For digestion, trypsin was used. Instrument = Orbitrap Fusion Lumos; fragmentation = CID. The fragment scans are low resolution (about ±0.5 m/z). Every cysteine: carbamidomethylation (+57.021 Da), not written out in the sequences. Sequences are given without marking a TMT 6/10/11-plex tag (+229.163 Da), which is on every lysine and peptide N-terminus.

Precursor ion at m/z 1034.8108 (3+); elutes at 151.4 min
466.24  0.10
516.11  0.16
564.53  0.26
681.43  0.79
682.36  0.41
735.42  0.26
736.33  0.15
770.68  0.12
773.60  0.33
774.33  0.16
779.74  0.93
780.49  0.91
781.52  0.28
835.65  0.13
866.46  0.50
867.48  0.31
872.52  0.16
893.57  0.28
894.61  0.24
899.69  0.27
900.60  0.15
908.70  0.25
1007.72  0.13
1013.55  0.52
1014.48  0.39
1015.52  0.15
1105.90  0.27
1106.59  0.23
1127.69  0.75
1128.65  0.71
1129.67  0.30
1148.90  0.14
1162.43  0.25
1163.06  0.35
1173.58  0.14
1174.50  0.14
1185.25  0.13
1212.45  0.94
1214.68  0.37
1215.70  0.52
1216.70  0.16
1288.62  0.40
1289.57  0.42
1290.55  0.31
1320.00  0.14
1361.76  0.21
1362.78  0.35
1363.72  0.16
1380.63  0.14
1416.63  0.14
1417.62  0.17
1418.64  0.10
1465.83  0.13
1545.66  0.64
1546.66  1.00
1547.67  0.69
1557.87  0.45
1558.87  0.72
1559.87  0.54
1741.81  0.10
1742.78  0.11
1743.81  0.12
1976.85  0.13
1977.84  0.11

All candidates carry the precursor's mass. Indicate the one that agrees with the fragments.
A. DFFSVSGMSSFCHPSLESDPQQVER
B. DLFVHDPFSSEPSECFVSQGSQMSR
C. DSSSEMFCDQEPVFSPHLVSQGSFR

Answer: C

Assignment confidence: high, 99%
Labelled peaks: 779.74 y14++, 780.49 y7+, 681.43 y6+, 1127.69 y10+, 1545.66 b11+, 1013.55 b7+, 866.46 b6+, 1557.87 y14+, 682.36 y6+ 13C, 1288.62 b9+, 1014.48 b7+ 13C, 1214.68 y11+, 867.48 b6+ 13C, 781.52 y7+ 13C, 893.57 y8+, 1105.90 b17++, 735.42 b5+, 564.53 y10++, 1162.43 b18++, 1361.76 y12+, 516.11 y9++, 736.33 b5+ 13C, 1173.58 b8+, 1416.63 b10+, 770.68 y14-H2O++, 1742.78 b13+ 13C, 466.24 y4+, 1741.81 b13+